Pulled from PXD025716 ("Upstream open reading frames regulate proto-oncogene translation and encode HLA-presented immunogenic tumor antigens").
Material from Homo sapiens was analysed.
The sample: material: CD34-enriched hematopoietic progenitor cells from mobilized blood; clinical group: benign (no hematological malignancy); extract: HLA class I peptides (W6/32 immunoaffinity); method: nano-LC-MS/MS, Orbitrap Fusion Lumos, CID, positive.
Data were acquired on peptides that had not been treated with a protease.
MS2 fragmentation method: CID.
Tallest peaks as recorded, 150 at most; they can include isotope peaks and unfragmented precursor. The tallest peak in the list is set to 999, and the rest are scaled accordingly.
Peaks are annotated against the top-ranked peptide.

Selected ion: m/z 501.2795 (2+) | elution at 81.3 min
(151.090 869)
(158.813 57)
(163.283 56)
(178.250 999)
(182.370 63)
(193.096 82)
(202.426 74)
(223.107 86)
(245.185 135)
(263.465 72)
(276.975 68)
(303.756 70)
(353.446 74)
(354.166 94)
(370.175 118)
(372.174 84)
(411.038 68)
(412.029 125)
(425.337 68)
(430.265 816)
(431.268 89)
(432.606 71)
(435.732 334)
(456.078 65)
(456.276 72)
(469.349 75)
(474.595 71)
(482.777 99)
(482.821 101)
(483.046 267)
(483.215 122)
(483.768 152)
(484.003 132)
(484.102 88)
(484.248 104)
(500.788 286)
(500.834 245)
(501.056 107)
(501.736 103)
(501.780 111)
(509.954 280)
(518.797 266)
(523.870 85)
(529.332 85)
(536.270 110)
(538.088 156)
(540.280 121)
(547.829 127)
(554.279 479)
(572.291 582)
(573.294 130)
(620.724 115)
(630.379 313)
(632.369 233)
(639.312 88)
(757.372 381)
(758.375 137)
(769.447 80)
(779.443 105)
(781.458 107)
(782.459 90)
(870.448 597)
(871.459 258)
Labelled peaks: 245.185 [y2 +LI], 430.265 [y4 +GQ], 529.332 [y5 +V], 630.379 [y6 +T], 372.174 [b3 +EEI], 572.291 [b5 +TV], 757.372 [b7 +GQ], 870.448 [b8 +L], 354.166 [b3-H2O], 554.279 [b5-H2O], 431.268 [y4 13C], 573.294 [b5 13C], 758.375 [b7 13C], 871.459 [b8 13C]
Best candidate: EEITVGQLI
Reliability: firm
Modified residues: none; Formula: C44H76N10O16; Theoretical neutral mass: 1000.5441 Da; Precursor mass error: +0.4 ppm; Explained intensity: 36%; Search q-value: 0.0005; Protein: Engulfment and cell motility protein 2 (ELMO2, Q96JJ3); Location: 213-221; Organism: Homo sapiens; Measured neutral mass: 1000.544 Da; Order not shown by the fragments: E1-I3, G6-Q7
Likely also present: GYIKGIFGF, charge 2, m/z 501.28; its peaks: 223.107 [y2], 370.175 [y3], 540.280 [y5], 779.443 [b7], 781.458 [y7]